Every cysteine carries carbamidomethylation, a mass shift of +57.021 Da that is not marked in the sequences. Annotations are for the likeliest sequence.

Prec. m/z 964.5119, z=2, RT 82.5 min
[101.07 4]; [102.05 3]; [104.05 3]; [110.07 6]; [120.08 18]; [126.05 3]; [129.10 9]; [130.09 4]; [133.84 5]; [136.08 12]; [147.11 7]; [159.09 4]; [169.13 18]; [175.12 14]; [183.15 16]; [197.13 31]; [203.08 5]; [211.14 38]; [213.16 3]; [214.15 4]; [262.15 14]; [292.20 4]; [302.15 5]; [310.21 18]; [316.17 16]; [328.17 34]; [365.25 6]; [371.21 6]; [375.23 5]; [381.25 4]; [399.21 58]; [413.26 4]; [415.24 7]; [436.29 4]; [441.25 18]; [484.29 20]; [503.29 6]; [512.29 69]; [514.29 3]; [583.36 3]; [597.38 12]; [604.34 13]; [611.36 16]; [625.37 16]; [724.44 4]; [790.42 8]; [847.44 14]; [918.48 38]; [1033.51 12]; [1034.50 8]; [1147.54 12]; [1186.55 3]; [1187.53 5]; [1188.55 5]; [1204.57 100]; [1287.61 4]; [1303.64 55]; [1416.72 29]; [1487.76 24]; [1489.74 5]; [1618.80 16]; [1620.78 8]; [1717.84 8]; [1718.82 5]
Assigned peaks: {"175.12": "y1", "262.15": "y2", "375.23": "y3", "503.29": "y4", "604.34": "y5", "790.42": "y6", "847.44": "y7", "918.48": "y8", "1033.51": "y9", "1204.57": "y11", "1303.64": "y12", "1416.72": "y13", "1487.76": "y14", "1618.80": "y15", "211.14": "b2", "310.21": "b3", "441.25": "b4", "512.29": "b5", "625.37": "b6", "724.44": "b7", "1186.55": "y11-H2O", "292.20": "b3-H2O", "183.15": "a2", "413.26": "a4", "484.29": "a5", "597.38": "a6", "169.13": "PV-CO internal", "197.13": "PV internal", "203.08": "MA internal", "213.16": "LV internal", "302.15": "VMA internal", "316.17": "MAL internal", "328.17": "PVM internal", "399.21": "PVMA internal", "415.24": "VMAL internal", "611.36": "PVMALV internal", "101.07": "imm Q", "104.05": "imm M", "159.09": "imm W"}
Putative peptide: IPVMALVGNDAGWTQISR
Confidence: 0.99
Monoisotopic mass: 1926.9986 Da
Precursor error: +5.5 ppm
Intensity explained: 83%
Bonds covered: 15 of 17
Source protein: 2-hydroxyacyl-CoA lyase 2 (ILVBL, A1L0T0)
Location: 539-556
Measured neutral mass: 1927.009 Da

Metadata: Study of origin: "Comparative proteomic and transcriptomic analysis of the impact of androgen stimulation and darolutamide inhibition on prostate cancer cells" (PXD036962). The sample was taken from Homo sapiens. Conditions of this sample: strain: VCaP; material: prostate cancer cell line. Digest: trypsin. The fragmentation method was HCD, and the measurements were made on Q Exactive Plus.